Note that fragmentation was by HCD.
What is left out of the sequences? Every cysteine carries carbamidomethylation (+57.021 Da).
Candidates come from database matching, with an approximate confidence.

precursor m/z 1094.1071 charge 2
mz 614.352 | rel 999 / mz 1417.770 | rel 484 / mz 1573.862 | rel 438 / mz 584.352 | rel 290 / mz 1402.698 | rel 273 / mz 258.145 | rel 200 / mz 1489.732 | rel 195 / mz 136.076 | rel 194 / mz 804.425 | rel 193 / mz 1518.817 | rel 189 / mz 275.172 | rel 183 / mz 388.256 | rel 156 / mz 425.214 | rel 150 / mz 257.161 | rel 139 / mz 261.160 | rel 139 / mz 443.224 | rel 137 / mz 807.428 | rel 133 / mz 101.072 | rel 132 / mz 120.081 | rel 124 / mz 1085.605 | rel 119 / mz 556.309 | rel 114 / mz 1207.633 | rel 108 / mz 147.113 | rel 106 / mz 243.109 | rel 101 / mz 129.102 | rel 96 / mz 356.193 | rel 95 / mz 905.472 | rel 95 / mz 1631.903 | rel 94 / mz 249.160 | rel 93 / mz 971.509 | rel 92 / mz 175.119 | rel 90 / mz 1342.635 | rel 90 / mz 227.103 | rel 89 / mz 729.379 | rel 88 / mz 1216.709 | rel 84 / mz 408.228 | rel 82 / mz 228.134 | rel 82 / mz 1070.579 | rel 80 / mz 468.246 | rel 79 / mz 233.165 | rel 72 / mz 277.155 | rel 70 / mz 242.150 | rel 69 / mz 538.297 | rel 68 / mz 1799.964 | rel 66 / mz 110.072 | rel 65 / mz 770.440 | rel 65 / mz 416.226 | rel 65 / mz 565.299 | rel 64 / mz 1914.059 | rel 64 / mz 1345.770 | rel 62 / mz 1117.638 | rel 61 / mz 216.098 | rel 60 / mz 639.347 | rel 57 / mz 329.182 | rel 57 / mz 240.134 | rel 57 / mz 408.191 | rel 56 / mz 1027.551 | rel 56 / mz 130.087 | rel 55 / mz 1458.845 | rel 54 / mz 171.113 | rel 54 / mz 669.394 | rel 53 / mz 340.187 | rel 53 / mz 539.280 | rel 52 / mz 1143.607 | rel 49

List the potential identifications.
INQSLLTPLHVEIDPEIQK
Certainty: firm, 99%

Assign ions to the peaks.
y5 = 614.352, y12 = 1417.770, b14 = 1573.862, y2-NH3 = 258.145, y13 = 1518.817, y2 = 275.172, y3 = 388.256, b4-H2O = 425.214, y2-H2O = 257.161, b4 = 443.224, immonium Q = 101.072, b5 = 556.309, y10 = 1207.633, y1 = 147.113, NQ internal = 243.109, y1-H2O = 129.102, b3 = 356.193, y14 = 1631.903, y8 = 971.509, PE internal = 227.103, y6 = 729.379, b11 = 1216.709, b2 = 228.134, y9 = 1070.579, PEIQ internal = 468.246, IQ internal = 242.150, b5-H2O = 538.297, b16 = 1799.964, immonium H = 110.072, b7 = 770.440, b10 = 1117.638, QS internal = 216.098, QSL internal = 329.182, y1-NH3 = 130.087, b13 = 1458.845, b6 = 669.394, PEI internal = 340.187, b5-NH3 = 539.280

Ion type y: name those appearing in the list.
y1, y2, y3, y5, y6, y8, y9, y10, y12, y13 and y14.

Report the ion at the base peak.
m/z 614.352 represents y5, namely the last 5 residues (PEIQK), charge 1+.

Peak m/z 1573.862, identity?
The peak at m/z 1573.862 is assigned to b14, which represents the first 14 residues (INQSLLTPLHVEID), charge 1+.